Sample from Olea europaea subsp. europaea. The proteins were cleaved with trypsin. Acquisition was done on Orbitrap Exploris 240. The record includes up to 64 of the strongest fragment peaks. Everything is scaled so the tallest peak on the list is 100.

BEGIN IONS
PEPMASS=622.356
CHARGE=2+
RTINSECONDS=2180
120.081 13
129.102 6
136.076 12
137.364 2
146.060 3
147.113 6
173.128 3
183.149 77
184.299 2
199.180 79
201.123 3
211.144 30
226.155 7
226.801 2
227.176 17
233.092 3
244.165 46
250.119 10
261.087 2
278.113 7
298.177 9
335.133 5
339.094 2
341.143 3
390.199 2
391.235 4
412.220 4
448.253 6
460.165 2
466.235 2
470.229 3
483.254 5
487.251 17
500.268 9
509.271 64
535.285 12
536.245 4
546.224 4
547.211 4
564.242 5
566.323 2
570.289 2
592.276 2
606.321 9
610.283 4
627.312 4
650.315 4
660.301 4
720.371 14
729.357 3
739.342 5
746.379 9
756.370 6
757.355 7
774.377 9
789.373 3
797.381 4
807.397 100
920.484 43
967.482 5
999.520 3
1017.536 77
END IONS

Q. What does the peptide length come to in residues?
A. Its length is 12 residues.

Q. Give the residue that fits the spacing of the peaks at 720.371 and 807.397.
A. The match is serine (S): gap 87.026, residue mass 87.032.

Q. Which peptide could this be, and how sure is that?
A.
- IIPLSNASGFPK (0.99)

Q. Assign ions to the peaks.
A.
  120.08 imm(F)
  129.10 y1-H2O
  147.11 y1
  173.13 LS-CO internal
  183.15 IP-CO internal
  199.18 a2
  201.12 LS internal
  211.14 IP internal
  226.16 y2-H2O
  227.18 b2
  244.17 y2
  298.18 PLS internal
  391.24 y3
  412.22 PLSN internal
  448.25 y4
  483.25 PLSNA internal
  500.27 y10-H2O^2
  509.27 y10^2
  535.29 y5
  570.29 PLSNAS internal
  606.32 y6
  720.37 y7
  807.40 y8
  920.48 y9
  999.52 y10-H2O
  1017.54 y10

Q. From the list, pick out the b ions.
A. b2.